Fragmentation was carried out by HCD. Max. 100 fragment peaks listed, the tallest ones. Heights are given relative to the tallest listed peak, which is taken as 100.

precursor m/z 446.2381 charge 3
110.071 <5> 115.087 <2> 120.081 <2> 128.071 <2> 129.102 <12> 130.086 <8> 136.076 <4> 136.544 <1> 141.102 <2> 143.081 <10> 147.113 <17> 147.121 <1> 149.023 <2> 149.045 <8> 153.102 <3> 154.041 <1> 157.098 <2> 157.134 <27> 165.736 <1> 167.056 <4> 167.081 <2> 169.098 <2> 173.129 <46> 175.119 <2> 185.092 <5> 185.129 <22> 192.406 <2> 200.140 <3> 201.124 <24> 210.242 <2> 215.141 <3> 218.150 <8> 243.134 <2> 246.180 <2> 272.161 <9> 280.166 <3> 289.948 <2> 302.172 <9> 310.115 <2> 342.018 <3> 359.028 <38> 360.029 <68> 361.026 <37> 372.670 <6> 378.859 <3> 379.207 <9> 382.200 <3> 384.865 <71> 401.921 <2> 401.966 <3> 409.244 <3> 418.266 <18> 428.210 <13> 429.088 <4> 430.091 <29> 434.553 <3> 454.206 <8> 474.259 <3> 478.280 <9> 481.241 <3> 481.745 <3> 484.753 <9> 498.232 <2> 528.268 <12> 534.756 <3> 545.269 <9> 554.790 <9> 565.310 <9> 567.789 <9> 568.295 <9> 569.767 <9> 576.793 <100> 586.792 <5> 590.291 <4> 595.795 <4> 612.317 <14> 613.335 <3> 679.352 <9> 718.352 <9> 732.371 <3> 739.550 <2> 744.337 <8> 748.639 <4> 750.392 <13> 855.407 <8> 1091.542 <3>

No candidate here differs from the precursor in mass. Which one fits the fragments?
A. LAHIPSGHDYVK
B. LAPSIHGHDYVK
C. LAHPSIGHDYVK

It is B, LAPSIHGHDYVK. Matched b and y fragment ions: 9 for A, 13 for B and 9 for C.

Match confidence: firm
Peak identities: y1+ +K = 147.11, y2+ +V = 246.18, y3+ +Y = 409.24, y6+ +GHD = 718.35, y7+ +H = 855.41, y7++ = 428.21, y8++ +I = 484.75, y9++ +S = 528.27, y10++ +P = 576.79, y10+++ = 384.87, y11++ +A = 612.32, b2+ +LA = 185.13, b10+ = 1091.54, b11++ +V = 595.80, y1-H2O+ = 129.10, y1-NH3+ = 130.09, y10-H2O++ = 567.79, b11-H2O++ = 586.79, a2+ = 157.13, GHD internal = 310.12, imm(H) = 110.07, imm(Y) = 136.08, y10-H2O++ isotope = 568.30